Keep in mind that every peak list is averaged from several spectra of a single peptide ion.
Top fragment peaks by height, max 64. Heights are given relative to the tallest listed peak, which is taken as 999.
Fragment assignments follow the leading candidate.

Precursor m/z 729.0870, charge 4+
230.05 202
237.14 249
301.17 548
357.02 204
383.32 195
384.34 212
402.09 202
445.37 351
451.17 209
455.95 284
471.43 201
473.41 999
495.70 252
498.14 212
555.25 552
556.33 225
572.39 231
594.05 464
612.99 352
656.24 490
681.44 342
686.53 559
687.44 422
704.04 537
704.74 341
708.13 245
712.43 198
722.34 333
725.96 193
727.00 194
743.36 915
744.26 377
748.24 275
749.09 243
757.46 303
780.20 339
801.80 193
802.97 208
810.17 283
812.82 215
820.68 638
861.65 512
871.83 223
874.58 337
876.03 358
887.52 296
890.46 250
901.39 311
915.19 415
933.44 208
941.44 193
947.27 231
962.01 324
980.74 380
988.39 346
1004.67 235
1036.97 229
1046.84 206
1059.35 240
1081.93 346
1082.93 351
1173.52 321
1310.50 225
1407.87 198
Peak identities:
y5	473.41
y6	572.39
y8^2	402.09
y9	988.39
y10	1059.35
y13^2	704.04
y17^3	612.99
y18^2	947.27
y19^2	1004.67
b2	237.14
b3	384.34
b4	498.14
b5	555.25
b6	686.53
b7	743.36
b15^2	802.97
b16^2	871.83
b19^3	704.74
b5 iso1	556.33
b7 iso1	744.26
Plausible peptides:
* HVFNGMGYDGDNISPHLAWDDVPAGTK: very high, 99%
Molecular formula: C129H185N35O41S
Calculated mass: 2912.3188 Da
Share of listed intensity explained: 36%
Backbone bonds with an ion: 17 of 26
Organism: Escherichia coli

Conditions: The sample comes from Escherichia coli. Fragmentation was carried out by HCD. Fragments were measured at unit resolution, so match them within 0.5 m/z.